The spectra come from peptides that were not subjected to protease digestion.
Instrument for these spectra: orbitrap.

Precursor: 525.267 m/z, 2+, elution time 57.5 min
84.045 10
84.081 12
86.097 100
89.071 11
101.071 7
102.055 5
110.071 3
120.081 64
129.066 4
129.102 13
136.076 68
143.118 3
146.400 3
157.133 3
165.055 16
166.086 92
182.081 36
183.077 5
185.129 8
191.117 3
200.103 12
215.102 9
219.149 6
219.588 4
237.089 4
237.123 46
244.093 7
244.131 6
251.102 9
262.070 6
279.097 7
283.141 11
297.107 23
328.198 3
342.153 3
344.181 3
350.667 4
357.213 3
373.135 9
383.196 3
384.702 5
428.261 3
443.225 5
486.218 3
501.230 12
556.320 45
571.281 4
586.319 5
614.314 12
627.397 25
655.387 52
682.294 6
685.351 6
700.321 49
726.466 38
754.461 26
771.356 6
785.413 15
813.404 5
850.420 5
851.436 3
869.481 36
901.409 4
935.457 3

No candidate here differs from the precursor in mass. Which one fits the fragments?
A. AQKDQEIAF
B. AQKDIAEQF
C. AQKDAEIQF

The answer is A, AQKDQEIAF. The b and y ion matches total 10 for A, 5 for B and 5 for C.

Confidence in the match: very high, 99%
Matched peaks:
ion	m/z
imm. E-H2O	84.045
imm. K-NH3	84.081
imm. L/I	86.097
imm. Q	101.071
imm. E	102.055
imm. F	120.081
y1	166.086
b2-NH3	183.077
b2	200.103
y2	237.123
b3	328.198
b6-NH3++	342.153
b6++	350.667
int DQE	373.135
b4	443.225
int DQEI	486.218
int KDQE	501.230
b5	571.281
b6	700.321
a7	785.413
b7	813.404
y7	850.420